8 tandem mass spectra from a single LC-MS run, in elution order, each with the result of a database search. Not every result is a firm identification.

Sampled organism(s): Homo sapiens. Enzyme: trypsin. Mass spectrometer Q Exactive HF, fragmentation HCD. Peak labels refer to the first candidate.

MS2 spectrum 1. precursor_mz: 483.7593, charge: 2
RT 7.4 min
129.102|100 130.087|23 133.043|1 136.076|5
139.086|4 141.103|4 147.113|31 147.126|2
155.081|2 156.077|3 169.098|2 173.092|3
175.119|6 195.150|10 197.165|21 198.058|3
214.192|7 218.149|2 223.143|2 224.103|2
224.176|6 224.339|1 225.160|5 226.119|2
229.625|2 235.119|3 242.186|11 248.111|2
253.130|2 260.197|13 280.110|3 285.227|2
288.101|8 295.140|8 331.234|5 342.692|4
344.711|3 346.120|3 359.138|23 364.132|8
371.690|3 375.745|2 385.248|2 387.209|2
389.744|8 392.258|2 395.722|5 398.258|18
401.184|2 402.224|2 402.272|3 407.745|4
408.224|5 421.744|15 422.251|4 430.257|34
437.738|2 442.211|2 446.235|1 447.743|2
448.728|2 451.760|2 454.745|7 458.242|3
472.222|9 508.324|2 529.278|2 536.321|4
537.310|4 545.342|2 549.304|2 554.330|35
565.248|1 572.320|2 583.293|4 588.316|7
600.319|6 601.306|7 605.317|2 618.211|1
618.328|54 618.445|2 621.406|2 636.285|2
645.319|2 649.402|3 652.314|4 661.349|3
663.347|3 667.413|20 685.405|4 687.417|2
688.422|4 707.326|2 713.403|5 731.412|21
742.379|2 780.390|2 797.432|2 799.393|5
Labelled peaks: y1 +K at 147.11, y2 +L at 260.20, y3 +A at 331.23, y4 +A at 402.27, b2 +KL at 242.19, b4 +C(cam)M(diox) at 565.25, b5 +A at 636.29, b6 +A at 707.33, y1-H2O at 129.10, y1-NH3 at 130.09, y4-NH3 at 385.25, b2-H2O at 224.18, b2-NH3 at 225.16, a2 at 214.19, immonium C(cam) at 133.04
Likeliest peptide: KLC(cam)M(diox)AALK (prob. 90%)

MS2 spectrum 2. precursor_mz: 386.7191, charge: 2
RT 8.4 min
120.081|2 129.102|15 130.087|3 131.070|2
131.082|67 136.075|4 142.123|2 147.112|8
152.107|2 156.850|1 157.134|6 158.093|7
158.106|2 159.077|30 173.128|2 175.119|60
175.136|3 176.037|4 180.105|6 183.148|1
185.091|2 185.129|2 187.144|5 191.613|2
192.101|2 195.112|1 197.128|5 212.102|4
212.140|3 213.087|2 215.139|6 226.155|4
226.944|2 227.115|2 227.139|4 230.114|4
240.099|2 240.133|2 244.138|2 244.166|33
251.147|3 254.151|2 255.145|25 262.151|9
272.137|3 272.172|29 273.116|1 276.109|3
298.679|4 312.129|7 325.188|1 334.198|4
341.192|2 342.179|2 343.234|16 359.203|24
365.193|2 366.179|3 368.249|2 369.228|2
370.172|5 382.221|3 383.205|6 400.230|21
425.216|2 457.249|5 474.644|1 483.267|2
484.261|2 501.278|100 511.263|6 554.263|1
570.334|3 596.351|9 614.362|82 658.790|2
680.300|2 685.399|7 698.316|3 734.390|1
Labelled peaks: y1 +R at 175.12, y2 +P at 272.17, y3 +Q at 400.23, y4 +T at 501.28, y5 +L at 614.36, y6 +A at 685.40, b2 +SA at 159.08, y1-NH3 at 158.09, y2-NH3 at 255.15, y3-H2O at 382.22, y3-NH3 at 383.21, y4-H2O at 483.27, y5-H2O at 596.35, y5-H2O^2+ at 298.68, y6-H2O^2+ at 334.20, b3-H2O at 254.15, a2 at 131.08, a3 at 244.17, AL-CO internal at 157.13, AL internal at 185.13, LT-CO internal at 187.14, LT-H2O internal at 197.13, TQ-H2O internal at 212.10, LT internal at 215.14, TQ internal at 230.11
Likeliest peptide: SALTQPR (prob. 99%)

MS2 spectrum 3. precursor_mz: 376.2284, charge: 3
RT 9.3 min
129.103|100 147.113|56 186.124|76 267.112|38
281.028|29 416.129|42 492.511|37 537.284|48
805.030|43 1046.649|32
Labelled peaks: none made
Likeliest peptide: not identified

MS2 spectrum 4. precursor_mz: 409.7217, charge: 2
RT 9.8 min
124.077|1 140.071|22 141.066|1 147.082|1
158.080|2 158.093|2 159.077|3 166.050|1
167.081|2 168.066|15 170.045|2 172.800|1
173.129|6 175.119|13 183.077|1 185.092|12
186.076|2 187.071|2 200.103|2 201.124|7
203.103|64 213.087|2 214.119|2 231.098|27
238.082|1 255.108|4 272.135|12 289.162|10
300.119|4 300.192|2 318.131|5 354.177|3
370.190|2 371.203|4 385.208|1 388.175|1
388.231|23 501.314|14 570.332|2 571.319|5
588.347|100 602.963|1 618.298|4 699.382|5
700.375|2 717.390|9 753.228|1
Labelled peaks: y1 +R at 175.12, y2 +N at 289.16, y3 +V at 388.23, y4 +L at 501.31, y5 +S at 588.35, y6 +E at 717.39, b2 +TE at 231.10, b3 +S at 318.13, y1-NH3 at 158.09, y2-NH3 at 272.14, y3-NH3 at 371.20, y5-H2O at 570.33, y5-NH3 at 571.32, y6-H2O at 699.38, b2-H2O at 213.09, b3-H2O at 300.12, a2 at 203.10, SL-CO internal at 173.13, SL internal at 201.12, VN internal at 214.12, SLV internal at 300.19
Likeliest peptide: TESLVNR (prob. 99%)

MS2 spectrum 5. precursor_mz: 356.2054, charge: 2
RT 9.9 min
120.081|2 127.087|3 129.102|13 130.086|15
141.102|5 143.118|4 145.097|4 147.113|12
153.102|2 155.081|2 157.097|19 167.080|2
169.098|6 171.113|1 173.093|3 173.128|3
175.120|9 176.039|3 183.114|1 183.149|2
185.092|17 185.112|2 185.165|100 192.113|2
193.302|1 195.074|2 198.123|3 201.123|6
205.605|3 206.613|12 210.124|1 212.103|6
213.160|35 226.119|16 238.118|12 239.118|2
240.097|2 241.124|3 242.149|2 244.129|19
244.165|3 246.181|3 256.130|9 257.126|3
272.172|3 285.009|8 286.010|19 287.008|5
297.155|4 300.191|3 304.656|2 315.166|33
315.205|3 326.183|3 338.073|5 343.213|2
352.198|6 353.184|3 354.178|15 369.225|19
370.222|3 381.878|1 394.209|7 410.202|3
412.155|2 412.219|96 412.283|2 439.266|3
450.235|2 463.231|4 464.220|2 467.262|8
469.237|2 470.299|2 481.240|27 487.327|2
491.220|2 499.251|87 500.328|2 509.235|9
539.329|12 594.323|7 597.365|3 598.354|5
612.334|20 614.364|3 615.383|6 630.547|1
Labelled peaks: y1 +K at 147.11, y2 +D(-h2o) at 244.13, y3 +A at 315.17, y4 +P at 412.22, y4^2+ at 206.61, y5 +S at 499.25, y6 +L at 612.33, b2 +VL at 213.16, b3 +S at 300.19, y1-H2O at 129.10, y1-NH3 at 130.09, y2-H2O at 226.12, y3-H2O at 297.16, y4-H2O at 394.21, y5-H2O at 481.24, y5-H2O^2+ at 241.12, y6-H2O at 594.32, a2 at 185.17, PA-CO internal at 141.10, SP-CO internal at 157.10, SP-H2O internal at 167.08, PA internal at 169.10, LS-CO internal at 173.13, LS-H2O internal at 183.11, SP internal at 185.09, LS internal at 201.12, SPA-H2O internal at 238.12, SPA internal at 256.13
Likeliest peptide: VLSPAD(-h2o)K (prob. 90%)

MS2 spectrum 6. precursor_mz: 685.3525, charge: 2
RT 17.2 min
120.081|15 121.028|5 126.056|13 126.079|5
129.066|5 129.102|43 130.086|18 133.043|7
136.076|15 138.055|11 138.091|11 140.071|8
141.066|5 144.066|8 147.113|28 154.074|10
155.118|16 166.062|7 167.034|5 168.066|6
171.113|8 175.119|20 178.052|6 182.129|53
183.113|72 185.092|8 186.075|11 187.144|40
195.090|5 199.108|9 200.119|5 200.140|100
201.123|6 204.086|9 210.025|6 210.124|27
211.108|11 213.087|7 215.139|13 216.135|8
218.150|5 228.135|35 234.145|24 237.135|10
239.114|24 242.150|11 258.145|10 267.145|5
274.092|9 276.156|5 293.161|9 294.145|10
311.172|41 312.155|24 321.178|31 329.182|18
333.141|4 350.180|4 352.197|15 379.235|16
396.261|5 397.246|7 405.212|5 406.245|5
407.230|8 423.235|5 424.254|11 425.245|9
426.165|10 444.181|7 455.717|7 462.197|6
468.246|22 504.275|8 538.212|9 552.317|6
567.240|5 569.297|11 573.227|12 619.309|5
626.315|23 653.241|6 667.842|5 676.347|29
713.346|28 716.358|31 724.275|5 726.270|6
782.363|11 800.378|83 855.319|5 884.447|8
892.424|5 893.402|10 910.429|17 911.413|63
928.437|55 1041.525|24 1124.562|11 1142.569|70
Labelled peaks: y1 +K at 147.11, y2 +S at 234.15, y3 +S at 321.18, y4 +F at 468.25, y5 +T at 569.30, y6 +G at 626.32, y7 +S at 713.35, y8 +S at 800.38, y9 +Q at 928.44, y10 +I at 1041.53, y11 +T at 1142.57, b2 +QV at 228.14, b3 +T at 329.18, y1-H2O at 129.10, y1-NH3 at 130.09, y2-H2O at 216.14, y8-H2O at 782.36, y9-H2O at 910.43, y9-NH3 at 911.41, y9-H2O^2+ at 455.72, y11-H2O at 1124.56, b2-H2O at 210.12, b2-NH3 at 211.11, b3-H2O at 311.17, b3-NH3 at 312.16, b4-H2O at 424.25, b4-NH3 at 425.25, b5-H2O at 552.32, b9-H2O at 884.45, a2 at 200.14, parent-H2O^2+ at 676.35, VT-H2O internal at 183.11, TI-CO internal at 187.14, VT internal at 201.12, TI internal at 215.14, IQ internal at 242.15, SSGT internal at 333.14, immonium F at 120.08
Likeliest peptide: QVTIQSSGTFSSK (prob. 99%)

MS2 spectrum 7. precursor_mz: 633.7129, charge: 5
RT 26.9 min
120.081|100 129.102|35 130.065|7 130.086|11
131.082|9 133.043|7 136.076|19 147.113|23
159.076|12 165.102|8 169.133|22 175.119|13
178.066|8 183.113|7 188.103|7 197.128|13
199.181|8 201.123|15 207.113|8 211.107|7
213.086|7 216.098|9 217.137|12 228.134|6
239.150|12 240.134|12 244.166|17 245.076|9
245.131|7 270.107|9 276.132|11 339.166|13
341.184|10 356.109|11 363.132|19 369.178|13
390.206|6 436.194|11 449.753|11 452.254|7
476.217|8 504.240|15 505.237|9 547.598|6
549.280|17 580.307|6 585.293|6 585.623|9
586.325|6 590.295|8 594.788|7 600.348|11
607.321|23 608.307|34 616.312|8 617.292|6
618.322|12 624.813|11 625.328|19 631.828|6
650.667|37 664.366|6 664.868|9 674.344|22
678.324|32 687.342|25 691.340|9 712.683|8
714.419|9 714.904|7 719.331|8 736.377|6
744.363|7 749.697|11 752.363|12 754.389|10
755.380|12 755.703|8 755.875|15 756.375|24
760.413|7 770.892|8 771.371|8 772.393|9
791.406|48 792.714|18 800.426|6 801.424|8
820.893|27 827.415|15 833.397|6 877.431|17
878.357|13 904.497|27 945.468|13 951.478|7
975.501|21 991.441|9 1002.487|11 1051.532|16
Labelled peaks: y1 +K at 147.11, y4 +NNE at 504.24, y8 at 945.47, y9 +G at 1002.49, y13^2+ at 752.36, y14^2+ +H at 820.89, y14^3+ at 547.60, y15^2+ +I at 877.43, y15^3+ at 585.29, y16^3+ +V at 618.32, y17^2+ +P at 975.50, y17^3+ at 650.67, y18^3+ +A at 674.34, y19^3+ +D at 712.68, y20^3+ +E at 755.70, b6 at 625.33, b7 +F at 772.39, y1-H2O at 129.10, y1-NH3 at 130.09, y10-H2O^2+ at 549.28, b2-H2O at 239.15, b2-NH3 at 240.13, b2-H2O^2+ at 120.08, b6-H2O at 607.32, b6-NH3 at 608.31, b7-H2O at 754.39, b7-NH3 at 755.38, IGG internal at 228.13, PDG internal at 270.11, PDGV internal at 369.18, y15^3+ isotope at 585.62
Likeliest peptide: QKPDGVFQEDAPVIHQEMIGGLRN(deam)NNEK (prob. 65%) / QKPDGVFQEDAPVIHQEMIGGLRNN(deam)NEK (prob. 20%) / QKPDGVFQEDAPVIHQEMIGGLRNNN(deam)EK (prob. 10%)

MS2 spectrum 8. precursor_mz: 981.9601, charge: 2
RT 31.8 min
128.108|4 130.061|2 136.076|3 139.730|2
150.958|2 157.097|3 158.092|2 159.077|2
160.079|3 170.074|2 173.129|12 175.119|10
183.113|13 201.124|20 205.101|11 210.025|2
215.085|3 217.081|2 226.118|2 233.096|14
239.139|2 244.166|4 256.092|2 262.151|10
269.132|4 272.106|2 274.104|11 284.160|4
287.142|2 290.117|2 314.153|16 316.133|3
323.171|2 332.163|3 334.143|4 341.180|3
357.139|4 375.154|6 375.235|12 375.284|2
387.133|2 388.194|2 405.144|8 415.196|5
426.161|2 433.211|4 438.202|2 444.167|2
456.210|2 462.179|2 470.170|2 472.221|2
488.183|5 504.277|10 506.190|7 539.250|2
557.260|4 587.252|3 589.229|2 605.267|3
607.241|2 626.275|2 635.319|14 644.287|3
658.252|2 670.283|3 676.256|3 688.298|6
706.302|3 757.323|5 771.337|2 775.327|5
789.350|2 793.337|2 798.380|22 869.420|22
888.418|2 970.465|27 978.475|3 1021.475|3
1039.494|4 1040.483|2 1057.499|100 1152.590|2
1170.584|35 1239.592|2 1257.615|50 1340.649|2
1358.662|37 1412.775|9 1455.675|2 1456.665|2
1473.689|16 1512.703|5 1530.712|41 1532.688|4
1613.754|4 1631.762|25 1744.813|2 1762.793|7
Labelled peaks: y1 +R at 175.12, y2 +S at 262.15, y3 +L at 375.24, y4 +E at 504.28, y5 +M at 635.32, y6 +Y at 798.38, y7 +A at 869.42, y8 +T at 970.47, y9 +S at 1057.50, y10 +I at 1170.58, y11 +S at 1257.62, y12 +T at 1358.66, y13 +D at 1473.69, b2 +TM at 233.10, b3 +T at 334.14, b5 +RD at 605.27, y1-NH3 at 158.09, y9-H2O at 1039.49, y12-H2O at 1340.65, y13-H2O at 1455.68, y13-NH3 at 1456.67, b2-H2O at 215.09, b3-H2O at 316.13, b8-H2O at 888.42, b10-NH3^2+ at 539.25, a2 at 205.10, SI-CO internal at 173.13, SI-H2O internal at 183.11, SI internal at 201.12, DT internal at 217.08, immonium Y at 136.08
Likeliest peptide: TMTRDTSISTAYMELSR (prob. 90%)